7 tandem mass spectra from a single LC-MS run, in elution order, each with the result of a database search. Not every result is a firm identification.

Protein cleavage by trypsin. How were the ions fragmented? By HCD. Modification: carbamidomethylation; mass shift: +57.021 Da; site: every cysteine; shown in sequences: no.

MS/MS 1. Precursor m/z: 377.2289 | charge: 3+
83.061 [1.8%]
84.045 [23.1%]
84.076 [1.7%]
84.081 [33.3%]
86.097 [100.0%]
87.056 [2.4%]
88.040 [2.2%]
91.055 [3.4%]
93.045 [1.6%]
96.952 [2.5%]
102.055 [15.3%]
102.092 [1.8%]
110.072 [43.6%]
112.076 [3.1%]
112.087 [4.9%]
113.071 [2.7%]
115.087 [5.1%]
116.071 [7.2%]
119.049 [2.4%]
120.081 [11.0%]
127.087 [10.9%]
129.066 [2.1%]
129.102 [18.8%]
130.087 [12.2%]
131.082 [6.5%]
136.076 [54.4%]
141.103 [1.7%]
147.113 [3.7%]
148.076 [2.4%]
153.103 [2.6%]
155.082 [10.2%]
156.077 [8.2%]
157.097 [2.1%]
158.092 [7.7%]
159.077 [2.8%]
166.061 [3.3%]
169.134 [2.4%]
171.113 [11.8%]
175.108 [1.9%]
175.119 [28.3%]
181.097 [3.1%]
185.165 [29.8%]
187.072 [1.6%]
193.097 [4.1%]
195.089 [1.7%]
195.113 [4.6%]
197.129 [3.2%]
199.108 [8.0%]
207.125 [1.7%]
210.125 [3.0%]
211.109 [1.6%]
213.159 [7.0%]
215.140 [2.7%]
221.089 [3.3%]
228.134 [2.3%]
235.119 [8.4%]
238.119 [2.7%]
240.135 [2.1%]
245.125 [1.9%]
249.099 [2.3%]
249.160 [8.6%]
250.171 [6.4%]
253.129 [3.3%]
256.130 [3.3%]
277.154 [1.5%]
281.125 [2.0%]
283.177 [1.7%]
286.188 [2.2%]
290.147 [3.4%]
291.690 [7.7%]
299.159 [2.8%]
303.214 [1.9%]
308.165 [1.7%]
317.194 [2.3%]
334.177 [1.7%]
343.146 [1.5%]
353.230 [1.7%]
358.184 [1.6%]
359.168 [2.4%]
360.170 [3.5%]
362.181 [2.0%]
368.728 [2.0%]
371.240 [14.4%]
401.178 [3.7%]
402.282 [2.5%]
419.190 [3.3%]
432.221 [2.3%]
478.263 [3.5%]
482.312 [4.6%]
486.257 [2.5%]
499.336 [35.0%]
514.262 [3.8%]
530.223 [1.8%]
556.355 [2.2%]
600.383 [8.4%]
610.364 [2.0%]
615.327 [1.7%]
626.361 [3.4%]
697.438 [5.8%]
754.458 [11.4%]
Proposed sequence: unknown

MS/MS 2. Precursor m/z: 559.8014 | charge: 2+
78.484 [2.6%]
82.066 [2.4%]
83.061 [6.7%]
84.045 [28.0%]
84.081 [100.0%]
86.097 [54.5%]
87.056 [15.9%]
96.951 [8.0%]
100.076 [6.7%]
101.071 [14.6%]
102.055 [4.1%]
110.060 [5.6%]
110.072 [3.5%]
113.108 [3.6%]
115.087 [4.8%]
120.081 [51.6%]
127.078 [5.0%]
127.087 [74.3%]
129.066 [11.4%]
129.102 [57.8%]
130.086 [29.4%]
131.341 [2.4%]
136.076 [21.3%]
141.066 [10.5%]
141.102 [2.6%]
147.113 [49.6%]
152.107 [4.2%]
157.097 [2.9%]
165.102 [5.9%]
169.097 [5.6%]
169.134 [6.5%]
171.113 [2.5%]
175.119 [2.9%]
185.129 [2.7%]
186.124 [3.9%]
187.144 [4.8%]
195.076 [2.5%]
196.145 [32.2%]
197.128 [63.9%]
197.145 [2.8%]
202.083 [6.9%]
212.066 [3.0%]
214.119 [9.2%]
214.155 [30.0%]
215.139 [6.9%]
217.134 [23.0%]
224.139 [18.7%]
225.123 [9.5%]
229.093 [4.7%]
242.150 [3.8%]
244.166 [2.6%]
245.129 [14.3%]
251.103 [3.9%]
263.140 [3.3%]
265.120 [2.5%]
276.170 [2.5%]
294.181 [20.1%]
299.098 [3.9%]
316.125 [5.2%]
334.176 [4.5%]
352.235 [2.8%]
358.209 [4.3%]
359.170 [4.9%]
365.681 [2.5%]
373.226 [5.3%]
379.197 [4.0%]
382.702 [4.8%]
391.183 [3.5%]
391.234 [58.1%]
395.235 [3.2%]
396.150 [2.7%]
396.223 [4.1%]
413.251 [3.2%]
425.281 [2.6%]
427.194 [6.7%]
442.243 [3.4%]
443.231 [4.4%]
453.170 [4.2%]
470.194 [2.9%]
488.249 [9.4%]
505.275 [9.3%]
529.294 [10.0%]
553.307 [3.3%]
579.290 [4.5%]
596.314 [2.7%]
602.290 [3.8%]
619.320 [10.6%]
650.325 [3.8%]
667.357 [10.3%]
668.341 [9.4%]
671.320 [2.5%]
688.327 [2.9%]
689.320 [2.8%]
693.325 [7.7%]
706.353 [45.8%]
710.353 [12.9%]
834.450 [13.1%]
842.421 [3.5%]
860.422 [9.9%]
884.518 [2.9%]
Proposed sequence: KGINSNFNPK [uncertain, 60%]; alternatively KGISNNFNPK [outside chance, 10%]
Two adjacent residues could be the other way round.
Fragment annotation (best match):
84.081,K-NH3 immonium
86.097,L/I immonium
87.056,N immonium
120.081,F immonium
129.102,y1-H2O
130.086,y1-NH3
147.113,y1
169.097,b2-NH3
186.124,b2
244.166,y2
316.125,internal-NSN
358.209,y3
359.170,internal-FNP
396.223,b4-NH3
413.251,b4
488.249,y4-NH3
505.275,y4
596.314,b6-H2O
602.290,y5-NH3
619.320,y5
689.320,y6-NH3
706.353,y6

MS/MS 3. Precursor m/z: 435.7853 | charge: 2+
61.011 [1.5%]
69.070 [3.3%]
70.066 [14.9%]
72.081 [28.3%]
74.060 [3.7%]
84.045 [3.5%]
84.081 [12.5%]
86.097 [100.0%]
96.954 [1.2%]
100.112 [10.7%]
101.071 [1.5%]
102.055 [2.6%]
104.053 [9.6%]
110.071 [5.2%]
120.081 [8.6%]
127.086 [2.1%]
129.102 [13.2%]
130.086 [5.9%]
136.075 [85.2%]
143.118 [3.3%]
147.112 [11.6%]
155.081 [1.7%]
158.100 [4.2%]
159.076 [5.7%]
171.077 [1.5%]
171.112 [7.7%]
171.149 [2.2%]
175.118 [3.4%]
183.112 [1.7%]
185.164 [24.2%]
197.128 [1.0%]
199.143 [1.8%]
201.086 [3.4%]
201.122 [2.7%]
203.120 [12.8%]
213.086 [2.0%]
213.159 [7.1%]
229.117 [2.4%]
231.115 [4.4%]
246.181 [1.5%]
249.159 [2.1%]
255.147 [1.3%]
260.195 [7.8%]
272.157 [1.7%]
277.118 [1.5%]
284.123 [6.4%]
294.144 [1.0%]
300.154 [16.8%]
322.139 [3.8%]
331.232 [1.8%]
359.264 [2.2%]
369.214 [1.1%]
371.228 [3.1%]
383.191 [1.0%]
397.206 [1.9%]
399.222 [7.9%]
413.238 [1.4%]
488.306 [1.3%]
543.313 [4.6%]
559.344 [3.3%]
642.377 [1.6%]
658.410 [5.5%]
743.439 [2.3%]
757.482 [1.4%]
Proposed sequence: unidentified

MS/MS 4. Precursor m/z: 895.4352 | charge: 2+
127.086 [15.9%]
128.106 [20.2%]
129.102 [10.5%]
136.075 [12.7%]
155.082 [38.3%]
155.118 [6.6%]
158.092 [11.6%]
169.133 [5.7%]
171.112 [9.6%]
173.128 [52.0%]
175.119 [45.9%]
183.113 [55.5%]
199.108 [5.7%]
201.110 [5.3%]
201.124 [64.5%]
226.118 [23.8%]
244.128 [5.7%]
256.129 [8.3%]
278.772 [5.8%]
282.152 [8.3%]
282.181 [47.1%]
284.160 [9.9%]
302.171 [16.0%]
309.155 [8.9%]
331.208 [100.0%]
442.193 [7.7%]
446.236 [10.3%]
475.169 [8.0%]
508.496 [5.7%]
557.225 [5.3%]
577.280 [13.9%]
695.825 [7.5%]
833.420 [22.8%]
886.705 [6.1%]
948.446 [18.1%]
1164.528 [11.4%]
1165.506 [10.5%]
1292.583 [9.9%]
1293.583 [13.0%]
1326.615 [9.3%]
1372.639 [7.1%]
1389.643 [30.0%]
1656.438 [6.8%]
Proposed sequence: none found

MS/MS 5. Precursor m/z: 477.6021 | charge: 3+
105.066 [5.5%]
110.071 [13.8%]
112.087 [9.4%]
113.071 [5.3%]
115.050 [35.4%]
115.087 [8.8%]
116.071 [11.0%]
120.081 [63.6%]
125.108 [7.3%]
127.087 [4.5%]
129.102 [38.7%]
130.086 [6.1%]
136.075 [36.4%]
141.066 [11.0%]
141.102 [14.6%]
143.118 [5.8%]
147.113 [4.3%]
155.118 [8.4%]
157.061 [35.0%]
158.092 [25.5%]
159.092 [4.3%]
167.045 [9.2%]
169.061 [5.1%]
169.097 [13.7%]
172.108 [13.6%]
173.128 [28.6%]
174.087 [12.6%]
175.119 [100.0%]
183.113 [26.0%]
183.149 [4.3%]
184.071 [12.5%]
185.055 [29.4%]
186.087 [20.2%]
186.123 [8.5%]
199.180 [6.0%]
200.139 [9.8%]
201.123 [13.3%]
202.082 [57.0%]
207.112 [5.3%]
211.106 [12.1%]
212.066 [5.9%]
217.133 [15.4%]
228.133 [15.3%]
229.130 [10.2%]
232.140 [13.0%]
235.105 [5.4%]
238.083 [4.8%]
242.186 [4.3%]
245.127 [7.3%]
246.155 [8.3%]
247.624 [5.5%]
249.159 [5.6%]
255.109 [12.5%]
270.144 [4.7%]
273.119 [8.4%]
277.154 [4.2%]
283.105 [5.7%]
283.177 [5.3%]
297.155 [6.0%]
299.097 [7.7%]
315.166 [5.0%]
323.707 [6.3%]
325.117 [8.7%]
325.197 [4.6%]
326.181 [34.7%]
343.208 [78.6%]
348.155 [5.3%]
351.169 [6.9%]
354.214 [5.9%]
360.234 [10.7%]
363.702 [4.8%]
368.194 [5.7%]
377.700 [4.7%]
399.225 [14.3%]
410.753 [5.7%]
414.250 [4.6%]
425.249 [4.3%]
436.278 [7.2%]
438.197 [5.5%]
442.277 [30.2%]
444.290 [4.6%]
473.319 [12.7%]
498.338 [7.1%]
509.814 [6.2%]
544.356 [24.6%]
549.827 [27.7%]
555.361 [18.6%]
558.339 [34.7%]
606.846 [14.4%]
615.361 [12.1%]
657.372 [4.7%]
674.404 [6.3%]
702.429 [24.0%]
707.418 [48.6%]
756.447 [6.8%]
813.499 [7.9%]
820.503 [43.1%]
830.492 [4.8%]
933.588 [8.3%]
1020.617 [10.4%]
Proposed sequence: none found

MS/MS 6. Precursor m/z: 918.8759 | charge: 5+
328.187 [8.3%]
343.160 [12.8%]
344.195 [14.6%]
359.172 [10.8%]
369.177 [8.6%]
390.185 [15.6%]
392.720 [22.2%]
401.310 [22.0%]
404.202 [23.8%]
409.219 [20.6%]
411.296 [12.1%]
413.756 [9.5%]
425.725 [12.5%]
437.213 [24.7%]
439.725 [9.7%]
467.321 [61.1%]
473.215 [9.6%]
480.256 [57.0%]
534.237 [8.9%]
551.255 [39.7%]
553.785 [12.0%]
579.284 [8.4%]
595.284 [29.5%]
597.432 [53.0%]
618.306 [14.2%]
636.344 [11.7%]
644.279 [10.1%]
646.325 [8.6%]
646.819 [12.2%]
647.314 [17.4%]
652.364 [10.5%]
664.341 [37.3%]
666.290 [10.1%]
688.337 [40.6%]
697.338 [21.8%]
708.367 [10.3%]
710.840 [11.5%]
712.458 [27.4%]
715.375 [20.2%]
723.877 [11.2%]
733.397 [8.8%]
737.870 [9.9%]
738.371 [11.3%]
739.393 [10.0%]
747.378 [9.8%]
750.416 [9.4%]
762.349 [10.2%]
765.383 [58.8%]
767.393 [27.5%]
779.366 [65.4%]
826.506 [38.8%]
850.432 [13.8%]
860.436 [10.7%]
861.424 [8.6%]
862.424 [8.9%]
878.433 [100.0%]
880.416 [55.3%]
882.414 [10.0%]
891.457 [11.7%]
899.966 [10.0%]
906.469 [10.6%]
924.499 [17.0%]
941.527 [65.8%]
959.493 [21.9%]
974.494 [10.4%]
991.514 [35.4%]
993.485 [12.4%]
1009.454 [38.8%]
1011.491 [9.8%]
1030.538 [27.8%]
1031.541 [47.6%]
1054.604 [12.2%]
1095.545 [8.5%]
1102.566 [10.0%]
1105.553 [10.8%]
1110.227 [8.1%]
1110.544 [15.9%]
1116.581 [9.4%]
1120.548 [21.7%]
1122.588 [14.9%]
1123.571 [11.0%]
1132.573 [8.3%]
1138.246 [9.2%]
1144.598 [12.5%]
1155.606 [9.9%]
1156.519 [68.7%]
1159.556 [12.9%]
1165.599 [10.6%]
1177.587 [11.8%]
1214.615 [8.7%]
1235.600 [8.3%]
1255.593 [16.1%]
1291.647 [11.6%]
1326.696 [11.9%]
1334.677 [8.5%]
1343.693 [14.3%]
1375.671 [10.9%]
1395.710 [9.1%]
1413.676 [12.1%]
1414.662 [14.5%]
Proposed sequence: unknown

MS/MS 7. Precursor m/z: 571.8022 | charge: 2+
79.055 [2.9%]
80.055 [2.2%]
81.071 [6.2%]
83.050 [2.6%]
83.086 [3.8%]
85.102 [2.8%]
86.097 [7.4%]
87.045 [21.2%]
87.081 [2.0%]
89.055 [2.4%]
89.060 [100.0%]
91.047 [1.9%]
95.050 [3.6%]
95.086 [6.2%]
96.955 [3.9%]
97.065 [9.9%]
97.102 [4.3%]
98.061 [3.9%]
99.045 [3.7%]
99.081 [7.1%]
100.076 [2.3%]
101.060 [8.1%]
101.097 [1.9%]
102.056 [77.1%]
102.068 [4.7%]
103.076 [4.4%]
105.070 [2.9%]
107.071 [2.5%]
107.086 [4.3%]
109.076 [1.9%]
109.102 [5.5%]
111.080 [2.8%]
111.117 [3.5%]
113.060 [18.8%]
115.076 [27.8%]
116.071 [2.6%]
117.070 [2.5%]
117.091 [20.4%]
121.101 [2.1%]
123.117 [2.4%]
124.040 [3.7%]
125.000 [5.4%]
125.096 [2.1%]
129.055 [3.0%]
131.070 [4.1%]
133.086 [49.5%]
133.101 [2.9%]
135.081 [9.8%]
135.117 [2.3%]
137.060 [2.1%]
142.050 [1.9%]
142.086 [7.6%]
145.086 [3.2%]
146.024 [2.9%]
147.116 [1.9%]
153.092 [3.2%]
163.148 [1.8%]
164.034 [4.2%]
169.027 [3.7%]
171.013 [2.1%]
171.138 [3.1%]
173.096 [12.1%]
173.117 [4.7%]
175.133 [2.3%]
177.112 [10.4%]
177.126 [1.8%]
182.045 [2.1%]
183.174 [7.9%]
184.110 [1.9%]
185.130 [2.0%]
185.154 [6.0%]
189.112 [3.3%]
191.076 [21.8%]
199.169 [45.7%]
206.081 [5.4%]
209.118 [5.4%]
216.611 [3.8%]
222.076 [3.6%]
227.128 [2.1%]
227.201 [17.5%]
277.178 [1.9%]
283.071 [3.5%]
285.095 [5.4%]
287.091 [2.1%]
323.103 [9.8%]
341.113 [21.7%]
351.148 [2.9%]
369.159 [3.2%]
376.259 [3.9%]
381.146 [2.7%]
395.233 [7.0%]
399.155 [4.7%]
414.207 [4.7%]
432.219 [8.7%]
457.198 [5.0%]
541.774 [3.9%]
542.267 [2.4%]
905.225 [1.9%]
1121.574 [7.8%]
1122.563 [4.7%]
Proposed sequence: no reliable match